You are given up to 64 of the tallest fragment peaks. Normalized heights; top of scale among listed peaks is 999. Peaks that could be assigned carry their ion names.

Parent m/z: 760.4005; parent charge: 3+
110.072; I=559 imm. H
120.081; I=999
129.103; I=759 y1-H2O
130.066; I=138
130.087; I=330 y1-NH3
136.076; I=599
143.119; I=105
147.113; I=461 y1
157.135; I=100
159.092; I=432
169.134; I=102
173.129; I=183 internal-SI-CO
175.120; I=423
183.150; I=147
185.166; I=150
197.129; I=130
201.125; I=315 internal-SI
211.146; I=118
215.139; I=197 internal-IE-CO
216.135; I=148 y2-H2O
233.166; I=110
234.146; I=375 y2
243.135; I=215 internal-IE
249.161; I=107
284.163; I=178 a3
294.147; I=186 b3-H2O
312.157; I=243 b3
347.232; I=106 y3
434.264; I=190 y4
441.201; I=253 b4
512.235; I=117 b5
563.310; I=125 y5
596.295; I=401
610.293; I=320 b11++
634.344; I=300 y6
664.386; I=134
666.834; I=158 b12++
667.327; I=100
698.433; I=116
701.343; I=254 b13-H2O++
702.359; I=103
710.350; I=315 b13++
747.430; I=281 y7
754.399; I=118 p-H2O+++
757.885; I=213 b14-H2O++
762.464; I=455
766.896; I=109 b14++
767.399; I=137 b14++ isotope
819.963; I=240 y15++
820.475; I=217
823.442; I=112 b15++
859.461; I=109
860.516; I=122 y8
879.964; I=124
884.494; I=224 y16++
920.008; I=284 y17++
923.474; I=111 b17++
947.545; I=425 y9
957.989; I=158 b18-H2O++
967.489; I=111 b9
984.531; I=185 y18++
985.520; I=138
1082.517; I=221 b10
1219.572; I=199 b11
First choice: [-17.0265]-QSIEAEGLRDHLSLLAESLSK
Assignment confidence: 0.99
Runners-up: -
Molecular formula: C98H163N27O35; Theoretical neutral mass: 2278.1805 Da; Precursor mass error: -0.4 ppm; Intensity explained: 63%; Bonds covered: 16 of 20; Residues whose order the peaks leave open: Q1-I3, G7-R9

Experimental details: Protease: trypsin. Fragmentation mode: HCD.